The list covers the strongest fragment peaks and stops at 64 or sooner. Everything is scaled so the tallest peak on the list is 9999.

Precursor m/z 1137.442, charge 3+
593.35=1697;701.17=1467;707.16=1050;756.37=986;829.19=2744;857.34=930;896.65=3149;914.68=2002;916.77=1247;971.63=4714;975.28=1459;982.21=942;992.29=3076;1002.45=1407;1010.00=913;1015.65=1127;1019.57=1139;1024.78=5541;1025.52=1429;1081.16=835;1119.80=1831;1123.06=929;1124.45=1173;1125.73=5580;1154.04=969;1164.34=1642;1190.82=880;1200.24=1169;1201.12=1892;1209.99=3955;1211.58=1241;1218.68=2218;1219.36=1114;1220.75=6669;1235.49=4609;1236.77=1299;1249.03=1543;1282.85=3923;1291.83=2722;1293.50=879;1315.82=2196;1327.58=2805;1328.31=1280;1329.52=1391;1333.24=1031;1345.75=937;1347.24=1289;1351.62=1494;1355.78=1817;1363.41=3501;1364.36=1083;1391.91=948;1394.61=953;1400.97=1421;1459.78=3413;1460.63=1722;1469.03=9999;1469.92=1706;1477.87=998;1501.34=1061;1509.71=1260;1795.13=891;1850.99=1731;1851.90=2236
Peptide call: DDEDPEGAYDGAGAGSDDIFGS[Phospho]FAGGTYTDTTR
Estimated confidence: tentative, 60%
Lower-ranked matches: DDEDPEGAYDGAGAGS[Phospho]DDIFGSFAGGTYTDTTR (speculative, 25%)
What each peak is for the first candidate:
593.35=1697 y(5)+;701.17=1467 b(6)+;707.16=1050 ?;756.37=986 y(6)+;829.19=2744 b(8)+;857.34=930 y(7)+;896.65=3149 ?;914.68=2002 y(8)+;916.77=1247 ?;971.63=4714 y(9)+;975.28=1459 ?;982.21=942 ?;992.29=3076 b(9)+;1002.45=1407 ?;1010.00=913 ?;1015.65=1127 y(19)-H2O++;1019.57=1139 ?;1024.78=5541 y(19)++;1025.52=1429 y(10)-NH3+;1081.16=835 ?;1119.80=1831 ?;1123.06=929 ?;1124.45=1173 y(22)++;1125.73=5580 ?;1154.04=969 ?;1164.34=1642 b(11)+;1190.82=880 ?;1200.24=1169 b(25)-H3PO4++;1201.12=1892 ?;1209.99=3955 y(24)++;1211.58=1241 b(24)-H2O++;1218.68=2218 ?;1219.36=1114 ?;1220.75=6669 b(24)++;1235.49=4609 b(12)+;1236.77=1299 ?;1249.03=1543 b(25)++;1282.85=3923 ?;1291.83=2722 y(25)++;1293.50=879 ?;1315.82=2196 ?;1327.58=2805 ?;1328.31=1280 b(27)++;1329.52=1391 ?;1333.24=1031 ?;1345.75=937 ?;1347.24=1289 ?;1351.62=1494 ?;1355.78=1817 y(27)++;1363.41=3501 b(14)+;1364.36=1083 b(14)+ iso1;1391.91=948 ?;1394.61=953 ?;1400.97=1421 ?;1459.78=3413 y(29)-H2O++ or b(29)++;1460.63=1722 ?;1469.03=9999 y(29)++;1469.92=1706 ?;1477.87=998 ?;1501.34=1061 ?;1509.71=1260 ?;1795.13=891 ?;1850.99=1731 ?;1851.90=2236 ?

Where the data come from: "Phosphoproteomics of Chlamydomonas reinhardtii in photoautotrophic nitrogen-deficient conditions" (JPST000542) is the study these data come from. Sample conditions: organism: Chlamydomonas reinhardtii; material: cells; genotype: tar1-1 mutant; medium: photoautotrophic, nitrogen-deficient, air with 5% CO2. Cleaved with trypsin. Instrument | LTQ Orbitrap. Expect fragment mass errors of up to 0.5 m/z.